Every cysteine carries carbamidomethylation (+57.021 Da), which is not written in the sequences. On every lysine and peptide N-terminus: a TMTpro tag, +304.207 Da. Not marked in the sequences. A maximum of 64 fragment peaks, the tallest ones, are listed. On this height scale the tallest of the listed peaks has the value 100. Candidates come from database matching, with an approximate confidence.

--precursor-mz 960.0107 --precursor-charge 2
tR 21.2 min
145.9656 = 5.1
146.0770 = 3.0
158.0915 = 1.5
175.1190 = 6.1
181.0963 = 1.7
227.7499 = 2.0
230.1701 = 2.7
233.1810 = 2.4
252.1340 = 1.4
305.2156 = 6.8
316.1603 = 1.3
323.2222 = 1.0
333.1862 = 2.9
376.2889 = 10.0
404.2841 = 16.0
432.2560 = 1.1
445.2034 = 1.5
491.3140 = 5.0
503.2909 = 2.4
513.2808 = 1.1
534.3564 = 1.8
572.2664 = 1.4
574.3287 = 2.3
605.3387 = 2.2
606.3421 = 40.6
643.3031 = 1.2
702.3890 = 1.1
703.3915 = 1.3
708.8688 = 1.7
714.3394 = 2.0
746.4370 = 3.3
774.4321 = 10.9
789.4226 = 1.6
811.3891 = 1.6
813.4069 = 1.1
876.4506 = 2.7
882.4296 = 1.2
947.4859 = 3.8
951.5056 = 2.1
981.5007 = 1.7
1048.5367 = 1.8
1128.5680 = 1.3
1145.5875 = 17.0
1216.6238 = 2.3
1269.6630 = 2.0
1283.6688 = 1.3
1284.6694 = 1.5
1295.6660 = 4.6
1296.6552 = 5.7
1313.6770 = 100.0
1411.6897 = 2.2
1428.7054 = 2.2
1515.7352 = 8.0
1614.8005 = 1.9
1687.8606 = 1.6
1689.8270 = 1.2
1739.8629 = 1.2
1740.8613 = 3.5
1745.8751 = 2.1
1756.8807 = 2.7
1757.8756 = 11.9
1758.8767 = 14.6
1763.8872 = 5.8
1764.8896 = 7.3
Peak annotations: 175.1190 (y1+ +R); 333.1862 (y3+ +SA); 432.2560 (y4+ +V); 503.2909 (y5+ +A); 574.3287 (y6+ +A); 702.3890 (y7+ +Q); 789.4226 (y8+ +S); 876.4506 (y9+ +S); 947.4859 (y10+ +A); 1048.5367 (y11+ +T); 1145.5875 (y12+ +P); 1216.6238 (y13+ +A); 1313.6770 (y14+ +P); 1428.7054 (y15+ +D); 1515.7352 (y16+ +S); 404.2841 (b1+ +V); 491.3140 (b2+ +S); 606.3421 (b3+ +D); 703.3915 (b4+ +P); 774.4321 (b5+ +A); 158.0915 (y1-NH3+); 316.1603 (y3-NH3+); 1128.5680 (y12-NH3+); 1295.6660 (y14-H2O+); 1296.6552 (y14-NH3+); 1411.6897 (y15-NH3+); 376.2889 (a1+); 746.4370 (a5+); 951.5056 (p-NH3++); 572.2664 (internal PTASSQ); 305.2156 (tag ion)
Top candidate: VSDPAPTASSQAAVSAR
Posterior probability: 0.99
Modifications: only the fixed ones
Formula: C74[13C]7H136N22[15N]2O29
Precursor error: -0.6 ppm
Bond coverage: 15 of 16
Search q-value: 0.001
Protein match: Syntaxin-binding protein 2 (STXBP2, Q15833)
Protein positions: 499-515
Cleavage: one end was not made by the enzyme
Order taken from the database: S15-A16

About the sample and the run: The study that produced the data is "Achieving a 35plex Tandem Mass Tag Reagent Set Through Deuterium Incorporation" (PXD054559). The specimen is from Homo sapiens. The study extends TMTpro isobaric tagging to a 35-plex set by adding deuterium-containing reporter variants, normalising non-deuterated and deuterated channels as separate sub-plexes joined by a bridge channel. The approach was applied to compare protein expression between human cell lines and to a cysteine chemoproteomics experiment for compounds binding Pin1 cysteine-113. Sample details: material: cells. Digestion: trypsin. The spectra were recorded with HCD fragmentation.